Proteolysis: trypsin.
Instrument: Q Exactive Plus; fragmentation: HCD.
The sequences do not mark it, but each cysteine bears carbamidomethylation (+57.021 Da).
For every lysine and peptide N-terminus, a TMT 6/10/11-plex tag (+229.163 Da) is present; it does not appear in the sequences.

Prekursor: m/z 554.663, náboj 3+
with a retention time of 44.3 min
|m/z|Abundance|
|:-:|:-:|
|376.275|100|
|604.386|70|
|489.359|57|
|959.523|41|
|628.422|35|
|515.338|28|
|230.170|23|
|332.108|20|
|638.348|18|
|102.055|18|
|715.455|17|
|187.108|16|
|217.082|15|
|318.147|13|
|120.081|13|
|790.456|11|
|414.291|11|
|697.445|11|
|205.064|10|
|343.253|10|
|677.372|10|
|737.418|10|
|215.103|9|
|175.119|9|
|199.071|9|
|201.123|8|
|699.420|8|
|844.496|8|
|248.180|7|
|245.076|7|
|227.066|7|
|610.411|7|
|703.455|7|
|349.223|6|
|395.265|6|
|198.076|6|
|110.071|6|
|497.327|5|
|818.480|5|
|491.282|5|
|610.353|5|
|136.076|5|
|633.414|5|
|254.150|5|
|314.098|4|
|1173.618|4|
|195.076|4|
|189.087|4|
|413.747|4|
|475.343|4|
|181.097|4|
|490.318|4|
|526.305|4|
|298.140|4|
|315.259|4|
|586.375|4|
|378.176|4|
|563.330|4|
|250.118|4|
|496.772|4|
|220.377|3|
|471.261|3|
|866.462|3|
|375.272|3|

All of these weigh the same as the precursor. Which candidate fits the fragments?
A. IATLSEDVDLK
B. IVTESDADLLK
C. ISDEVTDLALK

Chosen: A (IATLSEDVDLK). b and y ions matched in the spectrum: 13 for A, 4 for B and 4 for C.

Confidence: 99%
Ions assigned: 102.055 -> immonium E, 187.108 -> int DV-CO, 189.087 -> int SE-CO, 199.071 -> int SE-H2O, 201.123 -> int LS, 215.103 -> int DV, 217.082 -> int SE, 227.066 -> int ED-H2O, 230.170 -> cleaved tag, 245.076 -> int ED, 314.098 -> int SED-H2O, 315.259 -> a1, 332.108 -> int SED, 343.253 -> b1, 376.275 -> y1, 414.291 -> b2, 489.359 -> y2, 497.327 -> b3-H2O, 515.338 -> b3, 586.375 -> y3-H2O, 604.386 -> y3, 610.411 -> b4-H2O, 628.422 -> b4, 697.445 -> b5-H2O, 703.455 -> y4, 715.455 -> b5, 818.480 -> y5, 844.496 -> b6, 959.523 -> b7, 1173.618 -> b9